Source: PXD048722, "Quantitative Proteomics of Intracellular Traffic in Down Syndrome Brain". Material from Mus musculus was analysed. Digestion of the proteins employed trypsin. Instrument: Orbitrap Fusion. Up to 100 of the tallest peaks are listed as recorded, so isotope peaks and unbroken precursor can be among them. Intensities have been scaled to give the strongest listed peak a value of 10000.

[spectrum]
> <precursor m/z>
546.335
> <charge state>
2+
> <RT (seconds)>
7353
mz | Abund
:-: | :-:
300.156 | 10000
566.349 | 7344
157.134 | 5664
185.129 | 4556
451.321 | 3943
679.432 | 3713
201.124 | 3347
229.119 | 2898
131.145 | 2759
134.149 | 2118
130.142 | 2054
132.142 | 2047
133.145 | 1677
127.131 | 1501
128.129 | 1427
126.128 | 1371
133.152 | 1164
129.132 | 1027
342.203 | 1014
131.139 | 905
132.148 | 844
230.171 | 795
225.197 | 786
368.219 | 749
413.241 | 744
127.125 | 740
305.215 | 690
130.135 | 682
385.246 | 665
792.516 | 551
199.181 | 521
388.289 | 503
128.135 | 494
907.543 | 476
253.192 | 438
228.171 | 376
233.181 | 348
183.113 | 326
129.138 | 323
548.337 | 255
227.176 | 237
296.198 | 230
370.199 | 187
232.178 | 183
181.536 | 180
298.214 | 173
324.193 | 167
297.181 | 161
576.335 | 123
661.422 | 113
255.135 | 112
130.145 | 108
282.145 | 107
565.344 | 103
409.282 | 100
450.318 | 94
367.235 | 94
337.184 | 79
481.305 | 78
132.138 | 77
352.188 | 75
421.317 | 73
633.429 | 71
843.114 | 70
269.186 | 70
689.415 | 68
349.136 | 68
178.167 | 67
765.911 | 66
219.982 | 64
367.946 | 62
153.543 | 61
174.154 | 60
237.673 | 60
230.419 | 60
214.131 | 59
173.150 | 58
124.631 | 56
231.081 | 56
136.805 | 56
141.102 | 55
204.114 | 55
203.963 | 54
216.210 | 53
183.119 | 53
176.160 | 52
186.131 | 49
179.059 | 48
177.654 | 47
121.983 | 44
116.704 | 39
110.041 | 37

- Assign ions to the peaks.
  451.321 y1+ | 566.349 y2+ | 679.432 y3+ | 792.516 y4+ | 907.543 y5+ | 185.129 b2+ | 300.156 b3+ | 413.241 b4+ | 548.337 y2-H2O+ | 661.422 y3-H2O+ | 282.145 b3-H2O+ | 157.134 a2+ | 385.246 a4+ | 199.181 internal LL-CO | 201.124 internal LD-CO | 227.176 internal LL | 229.119 internal LD | 342.203 internal LDL | 305.215 intact tag | 126.128 reporter | 127.125 reporter | 127.131 reporter | 128.129 reporter | 128.135 reporter | 129.132 reporter | 129.138 reporter | 130.135 reporter | 130.142 reporter | 130.145 reporter | 131.139 reporter | 131.145 reporter | 132.138 reporter | 132.142 reporter | 132.148 reporter | 133.145 reporter | 133.152 reporter | 134.149 reporter | 186.131 b2+ isotope

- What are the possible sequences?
    ALDLLDK[TMTpro] [strong]